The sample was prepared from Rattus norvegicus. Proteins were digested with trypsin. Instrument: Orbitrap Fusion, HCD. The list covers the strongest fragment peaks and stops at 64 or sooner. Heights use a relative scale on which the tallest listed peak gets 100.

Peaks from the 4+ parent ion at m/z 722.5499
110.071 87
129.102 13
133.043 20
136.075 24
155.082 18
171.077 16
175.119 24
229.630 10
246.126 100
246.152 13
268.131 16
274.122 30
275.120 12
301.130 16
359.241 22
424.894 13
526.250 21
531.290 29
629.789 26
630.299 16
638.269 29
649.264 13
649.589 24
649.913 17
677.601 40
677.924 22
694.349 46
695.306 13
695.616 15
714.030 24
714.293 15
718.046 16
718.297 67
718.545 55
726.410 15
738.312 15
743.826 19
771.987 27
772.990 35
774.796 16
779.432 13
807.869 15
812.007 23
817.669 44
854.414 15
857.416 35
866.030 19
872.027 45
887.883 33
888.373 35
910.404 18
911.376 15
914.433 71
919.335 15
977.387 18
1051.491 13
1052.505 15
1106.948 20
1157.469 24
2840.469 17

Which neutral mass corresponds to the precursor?
First m/z − 1.00728, then × 4: 2886.170 Da.

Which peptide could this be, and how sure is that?
C(+57.02)LYHTEGDHC(+57.02)QFC(+57.02)QHGYYGDALR
Estimated probability: 99%

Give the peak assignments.
110.071: immonium H, 133.043: a1, 136.075: immonium Y, 175.119: y1, 246.126: a2, 274.122: b2, 301.130: int(YH), 359.241: y3, 526.250: y9^2, 531.290: y5, 677.601: b16^3, 694.349: y6, 718.046: p-18^4, 718.297: p-17^4, 718.545: p-17^4 isotope, 738.312: y18^3, 743.826: y12^2, 771.987: y19^3, 774.796: b12^2, 807.869: y13^2, 817.669: y20^3, 857.416: y7, 872.027: y21^3, 887.883: y14^2, 914.433: y8, 1051.491: y9, 1106.948: y18^2, 1157.469: y19^2

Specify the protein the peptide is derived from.
Laminin subunit beta-1 (Lamb1, A0A8I5ZQ25), residues 1048 to 1070.

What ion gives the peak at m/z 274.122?
The signal at m/z 274.122 corresponds to b2, namely the first 2 residues (CL), charge 1+.

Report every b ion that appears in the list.
b2, b12 and b16.

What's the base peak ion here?
m/z 246.126 is due to a2, that is, the first 2 residues (CL), charge 1+, minus CO.